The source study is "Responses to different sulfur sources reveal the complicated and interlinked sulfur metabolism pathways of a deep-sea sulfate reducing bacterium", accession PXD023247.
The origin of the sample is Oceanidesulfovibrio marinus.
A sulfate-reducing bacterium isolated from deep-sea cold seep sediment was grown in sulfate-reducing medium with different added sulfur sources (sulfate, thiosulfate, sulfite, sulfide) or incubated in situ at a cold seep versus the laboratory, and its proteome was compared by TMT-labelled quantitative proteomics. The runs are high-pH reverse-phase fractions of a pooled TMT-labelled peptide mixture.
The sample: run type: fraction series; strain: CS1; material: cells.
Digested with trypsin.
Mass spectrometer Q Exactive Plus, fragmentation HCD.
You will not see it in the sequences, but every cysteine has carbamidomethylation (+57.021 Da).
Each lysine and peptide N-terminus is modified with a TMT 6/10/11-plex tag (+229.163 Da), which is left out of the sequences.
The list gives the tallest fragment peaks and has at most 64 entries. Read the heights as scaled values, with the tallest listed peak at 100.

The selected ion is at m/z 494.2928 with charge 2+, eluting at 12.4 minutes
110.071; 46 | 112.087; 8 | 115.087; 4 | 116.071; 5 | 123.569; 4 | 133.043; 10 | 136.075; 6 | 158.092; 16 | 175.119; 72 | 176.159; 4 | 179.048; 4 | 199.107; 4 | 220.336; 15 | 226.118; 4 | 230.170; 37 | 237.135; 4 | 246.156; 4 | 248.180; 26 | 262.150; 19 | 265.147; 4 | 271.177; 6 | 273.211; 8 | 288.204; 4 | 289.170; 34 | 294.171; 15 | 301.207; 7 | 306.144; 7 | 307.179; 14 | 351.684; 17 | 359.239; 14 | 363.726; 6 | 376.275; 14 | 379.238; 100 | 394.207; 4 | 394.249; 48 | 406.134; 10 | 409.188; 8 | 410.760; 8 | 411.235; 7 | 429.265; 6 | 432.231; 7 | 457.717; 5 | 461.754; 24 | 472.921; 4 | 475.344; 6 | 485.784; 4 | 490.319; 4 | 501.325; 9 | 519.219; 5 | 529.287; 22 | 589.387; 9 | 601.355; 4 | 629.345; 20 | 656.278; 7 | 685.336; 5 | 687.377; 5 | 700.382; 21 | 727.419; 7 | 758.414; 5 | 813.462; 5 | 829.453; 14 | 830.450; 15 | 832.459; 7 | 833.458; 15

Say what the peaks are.
112.087: imm. R-NH3 | 158.092: y1-NH3 | 175.119: y1 | 230.170: cleaved tag | 271.177: y2-NH3 | 273.211: a1 | 288.204: y2 | 301.207: b1 | 359.239: y3 | 429.265: b2 | 629.345: b4 | 687.377: y6 | 700.382: b5 | 813.462: b6

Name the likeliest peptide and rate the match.
AQAEALR
Reliability: almost certain

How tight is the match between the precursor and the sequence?
The m/z calculates to 494.2929, so the error is -0.1 ppm.